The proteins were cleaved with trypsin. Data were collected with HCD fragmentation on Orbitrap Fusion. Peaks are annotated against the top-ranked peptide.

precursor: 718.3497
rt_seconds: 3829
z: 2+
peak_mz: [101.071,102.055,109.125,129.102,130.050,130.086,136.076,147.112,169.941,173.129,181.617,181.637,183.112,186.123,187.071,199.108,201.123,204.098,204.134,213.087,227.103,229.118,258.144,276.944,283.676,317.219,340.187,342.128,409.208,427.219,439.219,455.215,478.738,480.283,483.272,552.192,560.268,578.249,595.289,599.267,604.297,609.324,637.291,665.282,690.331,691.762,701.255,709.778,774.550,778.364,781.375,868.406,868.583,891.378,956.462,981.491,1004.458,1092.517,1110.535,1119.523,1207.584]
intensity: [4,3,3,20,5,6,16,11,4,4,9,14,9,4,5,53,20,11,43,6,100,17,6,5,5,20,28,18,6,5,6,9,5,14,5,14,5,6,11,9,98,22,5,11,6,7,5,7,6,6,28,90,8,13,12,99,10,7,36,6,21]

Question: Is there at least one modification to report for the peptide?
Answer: No.

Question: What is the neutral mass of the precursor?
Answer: 1434.685 Da, where the mass equals 2 times (m/z − 1.00728).

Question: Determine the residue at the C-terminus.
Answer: Lysine, K.

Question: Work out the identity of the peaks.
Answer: immonium E = 102.06, y1-H2O = 129.10, y1-NH3 = 130.09, immonium Y = 136.08, y1 = 147.11, y2-H2O = 186.12, int. PE-CO = 199.11, a2 = 201.12, y2 = 204.13, int. DP = 213.09, int. PE = 227.10, b2 = 229.12, int. LSG = 258.14, y3 = 317.22, int. PEL = 340.19, int. DPE = 342.13, a4 = 427.22, b4 = 455.22, y4 = 480.28, y11-H2O²⁺ = 595.29, int. PELSGD = 599.27, y11²⁺ = 604.30, y5 = 609.32, y7 = 781.38, y8 = 868.41, y9 = 981.49, y10-H2O = 1092.52, y10 = 1110.54, y11 = 1207.58

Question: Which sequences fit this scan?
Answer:
1) LDPELSGDEYIGK, 99%

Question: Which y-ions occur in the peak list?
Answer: y1, y2, y3, y4, y5, y7, y8, y9, y10 and y11.

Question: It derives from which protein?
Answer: AT3G11560 protein (At3g11560, Q8H0W4), residues 661 to 673 (other genes whose proteins hold it: 4).